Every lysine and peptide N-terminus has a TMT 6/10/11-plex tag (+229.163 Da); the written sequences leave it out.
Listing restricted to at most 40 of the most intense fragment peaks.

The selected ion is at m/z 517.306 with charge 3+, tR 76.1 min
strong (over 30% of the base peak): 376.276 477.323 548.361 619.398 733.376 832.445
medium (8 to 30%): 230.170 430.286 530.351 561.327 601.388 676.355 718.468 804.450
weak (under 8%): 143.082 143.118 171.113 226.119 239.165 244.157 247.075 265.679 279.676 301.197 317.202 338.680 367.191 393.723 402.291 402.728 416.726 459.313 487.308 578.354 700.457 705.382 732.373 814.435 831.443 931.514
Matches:
* SIMDGVVAATK, 99%
Formula: C62[13C]8H122N14[15N]2O20S | Calculated mass: 1548.8951 Da | Share of listed intensity explained: 95% | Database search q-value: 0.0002 | Protein match: Phosphoglycerate kinase (Pgk, Q01604) | Location: 352-362 | Neutral mass: 1548.896 Da | Residues whose order the peaks leave open: none
What each peak is: b5 at 733.38; b6 at 832.45; y2 at 477.32; y3 at 548.36; y4 at 619.40; y1 at 376.28; a6 at 804.45; b4 at 676.36; b2 at 430.29; intact tag at 230.17; y4-H2O at 601.39; b3 at 561.33; y3-H2O at 530.35; y5 at 718.47; VA internal at 171.11; b1 at 317.20; b7 at 931.51; y3-H2O++ at 265.68; y4-H2O++ at 301.20; VA-CO internal at 143.12; a2 at 402.29; y2-H2O at 459.31; y5-H2O at 700.46; AA internal at 143.08; MD internal at 247.08; b6-H2O at 814.44; a5 at 705.38; y2++ at 239.17

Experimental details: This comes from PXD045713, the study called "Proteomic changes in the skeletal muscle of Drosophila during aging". The analysed material came from Drosophila melanogaster. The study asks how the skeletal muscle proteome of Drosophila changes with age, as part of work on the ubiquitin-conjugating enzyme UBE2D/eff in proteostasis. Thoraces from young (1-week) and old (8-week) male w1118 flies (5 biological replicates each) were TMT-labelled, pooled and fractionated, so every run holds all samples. Sample details: run type: fraction series; strain: w1118; material: thorax (skeletal muscle), male; mixed conditions: age 1 week and 8 weeks; fraction: 1. Proteolytic enzyme: trypsin. Instrument: Orbitrap Fusion; fragmentation: HCD.